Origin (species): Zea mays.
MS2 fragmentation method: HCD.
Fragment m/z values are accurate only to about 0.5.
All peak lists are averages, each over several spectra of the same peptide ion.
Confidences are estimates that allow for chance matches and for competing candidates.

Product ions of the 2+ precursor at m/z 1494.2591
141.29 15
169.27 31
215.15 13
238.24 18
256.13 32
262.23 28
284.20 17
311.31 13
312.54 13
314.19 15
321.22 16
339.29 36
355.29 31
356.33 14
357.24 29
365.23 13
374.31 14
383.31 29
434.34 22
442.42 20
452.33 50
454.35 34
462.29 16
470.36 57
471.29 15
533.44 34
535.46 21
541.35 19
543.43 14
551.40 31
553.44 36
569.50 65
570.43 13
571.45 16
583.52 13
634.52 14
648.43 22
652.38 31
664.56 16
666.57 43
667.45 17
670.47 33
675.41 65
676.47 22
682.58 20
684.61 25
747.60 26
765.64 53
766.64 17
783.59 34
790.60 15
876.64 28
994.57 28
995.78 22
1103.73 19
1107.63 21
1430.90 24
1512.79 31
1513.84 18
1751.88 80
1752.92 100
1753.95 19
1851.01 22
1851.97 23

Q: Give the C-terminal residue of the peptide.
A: That is arginine (R).

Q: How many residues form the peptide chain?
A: Length: 32 residues.

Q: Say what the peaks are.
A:
262.23 y2+
462.29 y4+
533.44 y5+
675.41 y7+
790.60 y8+
994.57 y10+
1107.63 y11+
1512.79 y16+
1751.88 y19+
876.64 y19++
1851.01 y20+
215.15 b2+
383.31 b4+
470.36 b5+
571.45 b6+
684.61 b7+
783.59 b8+
374.31 y3-NH3+
365.23 b4-H2O+
452.33 b5-H2O+
553.44 b6-H2O+
284.20 a3+
355.29 a4+
442.42 a5+
543.43 a6+
471.29 b5+ M+1
676.47 y7+ M+1
1513.84 y16+ M+1
1752.92 y19+ M+1
1851.97 y20+ M+1

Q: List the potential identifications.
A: LTPASTLVPAADVPAAGGGSFLGFDAAAAESR
Estimated confidence: confident, 99%

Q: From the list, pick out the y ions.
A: y2, y4, y5, y7, y8, y10, y11, y16, y19 and y20.

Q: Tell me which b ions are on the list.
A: b2, b4, b5, b6, b7 and b8.

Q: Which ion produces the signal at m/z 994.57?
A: m/z: 994.57 | Ion: y10+ | Description: the last 10 residues (GFDAAAAESR), charge 1+